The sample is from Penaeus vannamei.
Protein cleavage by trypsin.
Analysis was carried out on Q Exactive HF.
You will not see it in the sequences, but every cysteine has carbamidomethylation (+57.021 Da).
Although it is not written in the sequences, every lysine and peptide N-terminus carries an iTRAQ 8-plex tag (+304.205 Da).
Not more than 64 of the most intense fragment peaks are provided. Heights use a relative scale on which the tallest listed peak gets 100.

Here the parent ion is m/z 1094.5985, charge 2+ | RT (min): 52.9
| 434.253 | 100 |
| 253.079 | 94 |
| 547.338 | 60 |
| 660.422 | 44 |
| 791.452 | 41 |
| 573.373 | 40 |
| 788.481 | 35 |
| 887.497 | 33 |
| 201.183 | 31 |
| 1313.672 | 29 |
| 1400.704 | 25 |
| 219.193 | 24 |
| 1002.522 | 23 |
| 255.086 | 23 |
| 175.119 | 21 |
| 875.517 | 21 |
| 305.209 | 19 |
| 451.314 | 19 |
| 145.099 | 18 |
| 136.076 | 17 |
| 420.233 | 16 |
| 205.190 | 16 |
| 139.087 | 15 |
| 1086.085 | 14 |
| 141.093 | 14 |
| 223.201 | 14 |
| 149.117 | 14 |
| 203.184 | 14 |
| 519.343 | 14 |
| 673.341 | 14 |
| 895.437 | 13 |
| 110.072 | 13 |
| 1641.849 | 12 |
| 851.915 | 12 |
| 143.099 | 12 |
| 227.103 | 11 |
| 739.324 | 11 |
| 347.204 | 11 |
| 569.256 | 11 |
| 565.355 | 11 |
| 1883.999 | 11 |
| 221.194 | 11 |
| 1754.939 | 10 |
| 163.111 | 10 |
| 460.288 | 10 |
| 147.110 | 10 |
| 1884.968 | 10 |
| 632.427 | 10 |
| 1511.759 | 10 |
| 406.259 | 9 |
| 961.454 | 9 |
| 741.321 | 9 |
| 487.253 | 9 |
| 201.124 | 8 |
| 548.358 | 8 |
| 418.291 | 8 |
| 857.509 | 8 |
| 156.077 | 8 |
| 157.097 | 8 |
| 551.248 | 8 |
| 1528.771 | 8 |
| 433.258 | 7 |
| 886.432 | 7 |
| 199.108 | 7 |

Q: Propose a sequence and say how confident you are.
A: ELLQSPVDDAQDILATR (high, 99%)

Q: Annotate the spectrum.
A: y1 = 175.119; y3 = 347.204; y4 = 460.288; y5 = 573.373; y8 = 887.497; y9 = 1002.522; y12 = 1313.672; y13 = 1400.704; y14 = 1528.771; y15 = 1641.849; y16 = 1754.939; b1 = 434.253; b2 = 547.338; b3 = 660.422; b4 = 788.481; b5 = 875.517; b5-H2O = 857.509; a1 = 406.259; a2 = 519.343; a3 = 632.427; p-NH3²⁺ = 1086.085

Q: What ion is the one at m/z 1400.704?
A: What appears at m/z 1400.704 is y13, namely the last 13 residues (SPVDDAQDILATR), charge 1+.